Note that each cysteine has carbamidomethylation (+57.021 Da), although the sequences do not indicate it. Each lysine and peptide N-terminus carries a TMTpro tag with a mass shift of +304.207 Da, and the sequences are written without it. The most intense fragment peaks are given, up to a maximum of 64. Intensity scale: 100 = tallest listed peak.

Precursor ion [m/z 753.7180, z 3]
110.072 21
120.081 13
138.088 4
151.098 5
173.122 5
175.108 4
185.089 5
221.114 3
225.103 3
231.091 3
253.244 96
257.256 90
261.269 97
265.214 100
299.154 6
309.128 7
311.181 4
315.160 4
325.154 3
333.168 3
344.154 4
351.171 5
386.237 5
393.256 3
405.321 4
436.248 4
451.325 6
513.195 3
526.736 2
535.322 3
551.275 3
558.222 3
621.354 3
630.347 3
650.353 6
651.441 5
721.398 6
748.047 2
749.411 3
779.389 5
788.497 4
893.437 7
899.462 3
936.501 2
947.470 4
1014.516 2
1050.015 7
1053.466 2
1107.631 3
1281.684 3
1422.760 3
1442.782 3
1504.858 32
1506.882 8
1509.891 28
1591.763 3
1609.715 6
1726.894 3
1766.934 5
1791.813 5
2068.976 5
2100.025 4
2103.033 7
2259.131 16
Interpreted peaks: imm H (110.072) | imm F (120.081) | y4-NH3²⁺ (386.237) | b1 (436.248) | y1 (451.325) | b2 (535.322) | b3 (650.353) | y3 (651.441) | precursor-NH3³⁺ (748.047) | b4 (779.389) | y4 (788.497) | b5 (893.437) | b6 (1053.466) | y7 (1107.631) | y11-H2O (1591.763) | b13-NH3 (1791.813) | precursor (2259.131)
Peptide call: MVDENCVGFDHTVK, 90%
Mods: only the fixed ones | Elemental formula: C85[13C]14H157N21[15N]4O30S2 | Monoisotopic mass: 2258.1321 Da | Mass error: +0.0 ppm | Cleavages seen: 10 of 13 | Observed mass: 2258.132 Da | Order not shown by the fragments: G8-D10, T12-V13

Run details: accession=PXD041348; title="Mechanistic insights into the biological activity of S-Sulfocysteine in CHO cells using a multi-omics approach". Biological source: Cricetulus griseus. Experimental condition: run type: fraction series; strain: CHO-K1 GS; material: cells; extract: tryptic peptides, high pH reversed-phase fraction; fraction: fraction 2. Peptides were generated by digestion with trypsin. The peptides were measured on timsTOF Pro.